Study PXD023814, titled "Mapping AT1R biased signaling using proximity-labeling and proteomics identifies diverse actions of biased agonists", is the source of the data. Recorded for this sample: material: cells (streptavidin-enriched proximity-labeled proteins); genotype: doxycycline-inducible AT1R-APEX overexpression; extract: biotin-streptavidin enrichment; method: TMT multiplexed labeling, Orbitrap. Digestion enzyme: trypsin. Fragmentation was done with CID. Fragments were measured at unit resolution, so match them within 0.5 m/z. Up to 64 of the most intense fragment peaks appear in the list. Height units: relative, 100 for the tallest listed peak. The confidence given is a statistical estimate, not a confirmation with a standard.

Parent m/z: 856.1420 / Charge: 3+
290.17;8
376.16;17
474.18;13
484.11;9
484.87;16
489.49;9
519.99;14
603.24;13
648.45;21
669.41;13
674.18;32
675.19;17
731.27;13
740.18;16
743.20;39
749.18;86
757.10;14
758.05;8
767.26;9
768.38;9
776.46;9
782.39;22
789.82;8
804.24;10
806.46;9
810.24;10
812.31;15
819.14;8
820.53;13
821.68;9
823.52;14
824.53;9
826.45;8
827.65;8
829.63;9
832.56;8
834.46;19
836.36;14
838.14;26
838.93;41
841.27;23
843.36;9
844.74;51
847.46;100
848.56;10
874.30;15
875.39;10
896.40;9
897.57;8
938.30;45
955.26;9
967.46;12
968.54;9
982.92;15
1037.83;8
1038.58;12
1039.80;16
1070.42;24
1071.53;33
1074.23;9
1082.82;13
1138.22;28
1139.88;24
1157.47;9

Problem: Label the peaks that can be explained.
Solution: 847.46 = b14²⁺ | 749.18 = b12²⁺ | 938.30 = b16-H2O²⁺ | 674.18 = y6 | 1070.42 = y10 | 782.39 = b5 | 675.19 = y6 iso1 | 874.30 = y8 | 603.24 = y5 | 669.41 = b4 | 474.18 = y4 | 1038.58 = b8 | 967.46 = b7 | 875.39 = y8 iso1 | 1157.47 = y11 | 896.40 = b6 | 968.54 = b7 iso1 | 290.17 = y2

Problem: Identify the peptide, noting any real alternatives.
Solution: {"(tmt)-VINIINAAQENSPVTVAEALDR": "confident, 99%"}

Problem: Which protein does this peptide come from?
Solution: High affinity cAMP-specific and IBMX-insensitive 3',5'-cyclic phosphodiesterase 8B (PDE8B, O95263), residues 456 to 477.

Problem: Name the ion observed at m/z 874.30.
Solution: Peak at m/z 874.30, assigned y8: the last 8 residues (TVAEALDR), charge 1+.

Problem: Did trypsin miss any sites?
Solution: No.